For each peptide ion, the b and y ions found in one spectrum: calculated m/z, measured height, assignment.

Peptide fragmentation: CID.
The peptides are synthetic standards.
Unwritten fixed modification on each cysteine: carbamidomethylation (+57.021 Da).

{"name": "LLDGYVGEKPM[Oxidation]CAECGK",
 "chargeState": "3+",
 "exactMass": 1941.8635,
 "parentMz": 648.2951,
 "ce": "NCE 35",
 "mz": [204.1343, 227.1754, 247.1074, 342.2024, 362.6413, 364.1649, 399.2238, 436.1590, 484.6854, 488.2609, 493.2075, 536.7873, 548.7328, 562.2871, 564.2446, 610.3050, 613.2542, 641.7649, 661.3555, 690.3203, 691.2991, 718.3770, 724.2753, 725.8389, 772.8307, 790.3602, 801.3415, 847.4196, 858.8549, 871.3107, 898.8862, 915.3970, 968.3635, 975.5146, 1072.5674, 1096.4584, 1219.6028, 1282.5225, 1379.6334, 1381.5908],
 "intensity": [1, 36, 1, 25, 1, 9, 7, 2, 35, 4, 3, 2, 61, 69, 4, 56, 39, 301, 44, 3, 488, 12, 5, 3, 105, 3, 189, 12, 1000, 3, 3, 60, 27, 7, 1, 1, 1, 1, 1, 1],
 "label": ["y2", "b2", "y4(2+)", "b3", "y6(2+)", "y3", "b4", "y7(2+)", "y8(2+)", "b9(2+)", "y4", "b10(2+)", "y9(2+)", "b5", "y5", "b11(2+)", "y10(2+)", "y11(2+)", "b6", "b12(2+)", "y12(2+)", "b7", "y6", "b13(2+)", "y13(2+)", "b14(2+)", "y14(2+)", "b8", "y15(2+)", "y7", "b16(2+)", "y16(2+)", "y8", "b9", "b10", "y9", "b11", "y11", "b12", "y12"]}

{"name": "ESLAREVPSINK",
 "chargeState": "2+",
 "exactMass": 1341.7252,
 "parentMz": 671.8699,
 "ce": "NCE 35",
 "mz": [217.0819, 261.1557, 329.2001, 330.1660, 374.2398, 393.2112, 393.7214, 401.2031, 441.7376, 461.2718, 485.2536, 507.2906, 557.3042, 558.3246, 563.8326, 598.8171, 607.3486, 657.3930, 686.3468, 785.4152, 786.4356, 882.4680, 942.5367, 969.5000, 1013.5738, 1082.5841, 1126.6578, 1196.6270, 1213.6899],
 "intensity": [2, 191, 1, 6, 49, 2, 2, 5, 4, 56, 7, 33, 45, 729, 45, 23, 219, 125, 131, 1000, 381, 46, 20, 152, 21, 510, 11, 244, 12],
 "label": ["b2", "y2", "y6(2+)", "b3", "y3", "b7(2+)", "y7(2+)", "b4", "b8(2+)", "y4", "b9(2+)", "y9(2+)", "b5", "y5", "y10(2+)", "b11(2+)", "y11(2+)", "y6", "b6", "b7", "y7", "b8", "y8", "b9", "y9", "b10", "y10", "b11", "y11"]}

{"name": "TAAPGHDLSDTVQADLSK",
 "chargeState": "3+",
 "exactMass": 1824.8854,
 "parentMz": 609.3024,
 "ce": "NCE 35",
 "mz": [173.0921, 174.1181, 234.1448, 244.1292, 267.1501, 268.1348, 325.6483, 331.1794, 341.1819, 347.2289, 380.7136, 382.1903, 398.2034, 425.7063, 431.2375, 462.2558, 483.2198, 532.2669, 533.2930, 533.7437, 535.2623, 583.2778, 646.3224, 647.3071, 650.2892, 661.3515, 682.8257, 740.3392, 743.3626, 760.4199, 763.3734, 791.8890, 796.8812, 827.4076, 850.4053, 861.4677, 862.9261, 965.4323, 976.4946, 1063.5266, 1066.4800, 1165.5483, 1176.6107],
 "intensity": [25, 3, 31, 108, 3, 2, 4, 54, 5, 33, 51, 28, 3, 14, 40, 107, 78, 29, 404, 404, 17, 291, 17, 123, 9, 853, 80, 59, 26, 128, 49, 878, 92, 1000, 34, 81, 57, 42, 32, 31, 50, 33, 4],
 "label": ["b2", "y3(2+)", "y2", "b3", "y5(2+)", "b6(2+)", "b7(2+)", "y6(2+)", "b4", "y3", "y7(2+)", "b8(2+)", "b5", "b9(2+)", "y8(2+)", "y4", "b10(2+)", "y10(2+)", "y5", "b11(2+)", "b6", "b12(2+)", "y12(2+)", "b13(2+)", "b7", "y6", "b14(2+)", "b15(2+)", "y14(2+)", "y7", "b8", "y15(2+)", "b16(2+)", "y16(2+)", "b9", "y8", "y17(2+)", "b10", "y9", "y10", "b11", "b12", "y11"]}

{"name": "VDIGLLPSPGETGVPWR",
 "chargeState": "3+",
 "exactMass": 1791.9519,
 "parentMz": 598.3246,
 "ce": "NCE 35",
 "mz": [175.1190, 181.1028, 215.1026, 229.6292, 279.1634, 307.6741, 328.1867, 358.1979, 361.1983, 385.2082, 451.2299, 458.2510, 498.2922, 499.7563, 543.2723, 557.3195, 591.7988, 611.3763, 614.3409, 648.3408, 704.8828, 708.4291, 715.3886, 733.3936, 789.9355, 795.4611, 844.4312, 847.4490, 892.5139, 901.4526, 949.5353, 998.5054, 1078.5779, 1182.5902, 1236.6471, 1335.7155],
 "intensity": [22, 16, 113, 89, 28, 26, 108, 40, 24, 63, 121, 426, 1000, 466, 109, 170, 214, 590, 190, 537, 93, 158, 158, 334, 243, 198, 75, 108, 32, 48, 51, 4, 10, 8, 4, 11],
 "label": ["y1", "y2(2+)", "b2", "y3(2+)", "y4(2+)", "y5(2+)", "b3", "y6(2+)", "y2", "b4", "y8(2+)", "y3", "b5", "y9(2+)", "y10(2+)", "y4", "y11(2+)", "b6", "y5", "y12(2+)", "y13(2+)", "b7", "y6", "y14(2+)", "y15(2+)", "b8", "y7", "y16(2+)", "b9", "y8", "b10", "y9", "b11", "y11", "b13", "b14"]}

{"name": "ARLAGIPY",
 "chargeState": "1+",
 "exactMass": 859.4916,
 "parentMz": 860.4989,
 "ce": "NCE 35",
 "mz": [279.1339, 341.2296, 392.2180, 412.2667, 449.2395, 469.2881, 520.2766, 582.3722, 633.3607, 679.4250, 789.4617],
 "intensity": [244, 56, 131, 88, 13, 491, 143, 1000, 16, 281, 40],
 "label": ["y2", "b3", "y3", "b4", "y4", "b5", "y5", "b6", "y6", "b7", "y7"]}